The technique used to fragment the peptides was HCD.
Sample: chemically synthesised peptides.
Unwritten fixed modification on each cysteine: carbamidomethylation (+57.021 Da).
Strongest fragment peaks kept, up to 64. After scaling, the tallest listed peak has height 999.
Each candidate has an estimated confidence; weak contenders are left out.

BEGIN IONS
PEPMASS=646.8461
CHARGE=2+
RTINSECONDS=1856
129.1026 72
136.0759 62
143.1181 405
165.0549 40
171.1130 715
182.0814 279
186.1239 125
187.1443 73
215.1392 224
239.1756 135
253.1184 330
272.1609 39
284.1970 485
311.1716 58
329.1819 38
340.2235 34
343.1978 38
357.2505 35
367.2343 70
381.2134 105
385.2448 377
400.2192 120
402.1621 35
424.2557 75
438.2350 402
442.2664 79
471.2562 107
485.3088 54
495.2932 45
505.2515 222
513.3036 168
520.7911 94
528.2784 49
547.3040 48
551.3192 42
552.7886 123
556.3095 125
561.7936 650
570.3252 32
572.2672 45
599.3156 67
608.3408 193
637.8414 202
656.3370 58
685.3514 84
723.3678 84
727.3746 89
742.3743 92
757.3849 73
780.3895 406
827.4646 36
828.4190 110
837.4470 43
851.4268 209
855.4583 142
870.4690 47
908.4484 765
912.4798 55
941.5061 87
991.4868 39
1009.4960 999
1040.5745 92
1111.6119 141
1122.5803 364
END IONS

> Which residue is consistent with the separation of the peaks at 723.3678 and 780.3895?
The step is 57.0217; glycine (G) has residue mass 57.0215 and matches it.

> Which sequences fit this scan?
  AVITGAGDGIGKAY: 99%

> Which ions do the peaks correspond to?
y1 182.0814, y2 253.1184, y3 381.2134, y4 438.2350, y5 551.3192, y6 608.3408, y7 723.3678, y8 780.3895, y9 851.4268, y10 908.4484, y11 1009.4960, y11^2 505.2515, y12 1122.5803, y12^2 561.7936, b2 171.1130, b3 284.1970, b4 385.2448, b5 442.2664, b6 513.3036, b7 570.3252, b8 685.3514, b9 742.3743, b10 855.4583, b11 912.4798, b12 1040.5745, b12^2 520.7911, b13 1111.6119, b13^2 556.3095, y11-H2O 991.4868, y12-H2O^2 552.7886, b4-H2O 367.2343, b5-H2O 424.2557, b6-H2O 495.2932, b10-H2O 837.4470, b13-H2O^2 547.3040, a2 143.1181, a4 357.2505, a6 485.3088, a10 827.4646, parent-H2O^2 637.8414, int(GK) 186.1239, int(IT-CO) 187.1443, int(IT) 215.1392, int(ITG) 272.1609, int(ITGA) 343.1978, imm(Y) 136.0759

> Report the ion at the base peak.
m/z 1009.4960 corresponds to y11, i.e. the last 11 residues (TGAGDGIGKAY), charge 1+.

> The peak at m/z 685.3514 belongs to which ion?
The ion b8 accounts for m/z 685.3514: the first 8 residues (AVITGAGD), charge 1+.

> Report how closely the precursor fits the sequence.
A theoretical m/z of 646.8459 puts the error at +0.3 ppm.